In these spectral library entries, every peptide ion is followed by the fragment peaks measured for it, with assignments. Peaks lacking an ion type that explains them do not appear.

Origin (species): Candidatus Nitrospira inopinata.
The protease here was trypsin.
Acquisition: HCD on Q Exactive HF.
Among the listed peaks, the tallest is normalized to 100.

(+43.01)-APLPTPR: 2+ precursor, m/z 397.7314
70.066   63% <Imm-P>
86.097   16% <Imm-L/I>
87.056   3% <a1>
115.051   3% <b1>
175.119   4% <y1>
183.150   55% <int. PL-28>
211.144   19% <int. PL>
212.103   15% <b2>
235.640   20% <y4^2>
255.145   6% <y2-17>
272.172   5% <y2>
292.182   2% <y5^2>
340.709   7% <y6^2>
373.220   4% <y3>
452.262   14% <y4-18>
470.273   100% <y4>
583.357   10% <y5>
680.409   3% <y6>
Est. probability: 0.85